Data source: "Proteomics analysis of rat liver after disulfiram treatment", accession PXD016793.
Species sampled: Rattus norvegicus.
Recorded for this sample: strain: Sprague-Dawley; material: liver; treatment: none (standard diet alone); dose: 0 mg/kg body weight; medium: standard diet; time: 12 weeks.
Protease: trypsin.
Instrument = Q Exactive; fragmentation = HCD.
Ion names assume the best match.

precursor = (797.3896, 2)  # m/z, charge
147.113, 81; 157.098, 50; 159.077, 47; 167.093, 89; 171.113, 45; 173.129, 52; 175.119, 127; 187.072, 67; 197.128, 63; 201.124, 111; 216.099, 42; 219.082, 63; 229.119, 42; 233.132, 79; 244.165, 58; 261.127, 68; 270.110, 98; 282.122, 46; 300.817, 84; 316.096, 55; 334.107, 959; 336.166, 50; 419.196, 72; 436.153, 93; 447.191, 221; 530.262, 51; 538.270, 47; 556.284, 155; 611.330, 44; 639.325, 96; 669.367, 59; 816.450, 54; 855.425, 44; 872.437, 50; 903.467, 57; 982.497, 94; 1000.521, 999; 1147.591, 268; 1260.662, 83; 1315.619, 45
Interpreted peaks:
147.113	y1
556.284	y4
669.367	y5
903.467	y7
1000.521	y8
1147.591	y9
1260.662	y10
187.072	b2
334.107	b3
447.191	b4
538.270	y4-H2O
270.110	b3-CH4SO
316.096	b3-H2O
530.262	b5-CH4SO
159.077	a2
419.196	a4
216.099	int SQ
219.082	int AM[Oxidation]
233.132	int M[Oxidation]L-CO
261.127	int M[Oxidation]L
282.122	int H[Carbamidomethyl]S
639.325	int PSFIH[Carbamidomethyl]
Candidates:
1) DAM[Oxidation]LFPSFIH[Carbamidomethyl]SQK [70%]
Measured neutral mass: 1592.765 Da